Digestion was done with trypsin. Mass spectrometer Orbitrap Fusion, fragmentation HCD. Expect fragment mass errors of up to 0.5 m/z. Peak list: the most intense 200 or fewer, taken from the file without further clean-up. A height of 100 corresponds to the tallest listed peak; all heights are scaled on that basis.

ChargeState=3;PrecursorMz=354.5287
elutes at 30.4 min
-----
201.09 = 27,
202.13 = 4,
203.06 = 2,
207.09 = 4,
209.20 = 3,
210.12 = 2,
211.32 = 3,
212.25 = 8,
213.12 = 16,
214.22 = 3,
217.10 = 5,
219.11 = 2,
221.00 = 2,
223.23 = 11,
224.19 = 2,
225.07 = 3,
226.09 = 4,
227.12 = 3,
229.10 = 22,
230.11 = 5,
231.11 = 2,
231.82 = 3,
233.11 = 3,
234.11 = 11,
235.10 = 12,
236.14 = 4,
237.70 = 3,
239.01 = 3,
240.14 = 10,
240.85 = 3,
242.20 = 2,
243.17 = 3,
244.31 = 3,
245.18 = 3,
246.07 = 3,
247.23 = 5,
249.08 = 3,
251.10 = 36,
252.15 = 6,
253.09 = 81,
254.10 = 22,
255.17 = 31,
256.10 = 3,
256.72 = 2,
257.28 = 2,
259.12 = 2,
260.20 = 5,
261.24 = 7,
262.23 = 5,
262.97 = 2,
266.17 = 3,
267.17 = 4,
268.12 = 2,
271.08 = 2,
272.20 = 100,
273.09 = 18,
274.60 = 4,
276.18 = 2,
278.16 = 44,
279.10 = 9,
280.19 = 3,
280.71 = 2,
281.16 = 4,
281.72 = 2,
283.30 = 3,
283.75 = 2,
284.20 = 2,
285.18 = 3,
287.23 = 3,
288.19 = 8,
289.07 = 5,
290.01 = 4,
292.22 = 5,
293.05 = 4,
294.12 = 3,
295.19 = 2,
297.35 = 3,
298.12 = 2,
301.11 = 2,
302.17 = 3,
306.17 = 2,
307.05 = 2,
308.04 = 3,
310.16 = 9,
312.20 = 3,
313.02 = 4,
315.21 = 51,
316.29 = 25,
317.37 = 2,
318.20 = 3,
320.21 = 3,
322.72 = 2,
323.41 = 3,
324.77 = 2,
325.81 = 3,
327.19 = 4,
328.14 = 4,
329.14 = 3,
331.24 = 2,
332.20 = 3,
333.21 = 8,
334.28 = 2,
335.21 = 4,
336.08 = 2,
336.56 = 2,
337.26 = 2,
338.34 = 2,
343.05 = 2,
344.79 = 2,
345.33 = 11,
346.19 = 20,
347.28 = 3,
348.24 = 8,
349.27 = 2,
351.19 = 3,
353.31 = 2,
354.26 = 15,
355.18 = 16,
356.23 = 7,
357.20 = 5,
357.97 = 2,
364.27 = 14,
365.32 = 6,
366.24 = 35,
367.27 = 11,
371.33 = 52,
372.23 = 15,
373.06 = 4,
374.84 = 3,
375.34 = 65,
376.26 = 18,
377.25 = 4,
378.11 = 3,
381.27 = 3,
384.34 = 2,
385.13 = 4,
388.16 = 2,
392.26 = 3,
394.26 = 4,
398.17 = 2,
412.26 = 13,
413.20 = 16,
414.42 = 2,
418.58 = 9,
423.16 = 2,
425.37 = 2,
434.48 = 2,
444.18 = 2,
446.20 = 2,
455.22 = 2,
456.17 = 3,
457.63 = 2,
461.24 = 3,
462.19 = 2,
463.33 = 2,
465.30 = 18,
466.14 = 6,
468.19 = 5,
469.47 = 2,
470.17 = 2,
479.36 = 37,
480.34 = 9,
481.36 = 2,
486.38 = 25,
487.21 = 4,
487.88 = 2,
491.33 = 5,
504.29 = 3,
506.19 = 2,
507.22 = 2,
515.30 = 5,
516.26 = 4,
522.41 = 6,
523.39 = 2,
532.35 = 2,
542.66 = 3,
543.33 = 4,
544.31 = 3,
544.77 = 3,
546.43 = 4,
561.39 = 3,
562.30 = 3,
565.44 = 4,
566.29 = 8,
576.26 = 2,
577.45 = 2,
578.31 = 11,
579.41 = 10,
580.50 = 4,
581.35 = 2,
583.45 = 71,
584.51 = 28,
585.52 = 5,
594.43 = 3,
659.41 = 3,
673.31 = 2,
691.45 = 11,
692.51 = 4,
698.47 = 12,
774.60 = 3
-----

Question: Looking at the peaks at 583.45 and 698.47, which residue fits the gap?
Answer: Delta = 115.02; match: aspartate (D) (residue mass 115.03).

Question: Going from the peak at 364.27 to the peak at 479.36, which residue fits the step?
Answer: The difference is 115.09, which corresponds to aspartate (D), residue mass 115.03.

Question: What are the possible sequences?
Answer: LLHDPDVPR 98%

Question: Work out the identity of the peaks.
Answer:
mz,ion
240.14,b4++
272.20,y2
364.27,b3
371.33,y3
372.23,y3 13C
418.58,y7++
479.36,b4
480.34,b4 13C
486.38,y4
487.21,y4 13C
583.45,y5
584.51,y5 13C
691.45,b6
692.51,b6 13C
698.47,y6

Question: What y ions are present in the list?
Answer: y2, y3, y4, y5, y6 and y7.

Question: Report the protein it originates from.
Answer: CCR4-NOT transcription complex subunit 11 (AN1_LOCUS22628, A0A654G253), residues 176 to 184; the same sequence is also encoded elsewhere (other genes: 5).

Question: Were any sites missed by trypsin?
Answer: No missed cleavages.

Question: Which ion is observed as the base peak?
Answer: The ion observed at m/z 272.20 is y2. It represents the last 2 residues (PR), charge 1+.